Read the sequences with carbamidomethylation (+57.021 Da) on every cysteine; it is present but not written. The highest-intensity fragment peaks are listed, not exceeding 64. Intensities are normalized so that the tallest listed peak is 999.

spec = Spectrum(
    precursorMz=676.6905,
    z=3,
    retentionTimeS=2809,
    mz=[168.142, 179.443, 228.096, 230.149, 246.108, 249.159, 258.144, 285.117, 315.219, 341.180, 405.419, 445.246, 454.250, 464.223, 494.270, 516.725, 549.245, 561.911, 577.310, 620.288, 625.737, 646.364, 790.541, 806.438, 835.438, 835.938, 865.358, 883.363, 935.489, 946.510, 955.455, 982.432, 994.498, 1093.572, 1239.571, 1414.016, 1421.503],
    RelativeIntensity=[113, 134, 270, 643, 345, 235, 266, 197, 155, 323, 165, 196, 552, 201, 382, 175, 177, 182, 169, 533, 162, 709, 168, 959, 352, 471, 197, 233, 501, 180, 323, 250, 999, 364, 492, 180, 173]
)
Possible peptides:
  SGTLPTHQIVGMGEAFAIAK - high, 90%
Modified residues: none | Mass error: -0.7 ppm | Intensity explained: 41% | Cleavages seen: 5 of 19 | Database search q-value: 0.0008 | Measured neutral mass: 2027.050 Da | Residues whose order the peaks leave open: S1-T3, P5-I9, G11-M12, G13-K20
Peak assignments:
- y8+, 806.438
- y10+, 994.498
- y11+, 1093.572
- y16++, 835.438
- b3+, 246.108
- b9+, 935.489
- b3-H2O+, 228.096
- b4-H2O+, 341.180
- internal PTHQ, 464.223
- internal PTHQI, 577.310
- y16++ 13C, 835.938

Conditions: Proteolysis was carried out with trypsin. MS2 spectra: HCD, acquired on Orbitrap Fusion Lumos.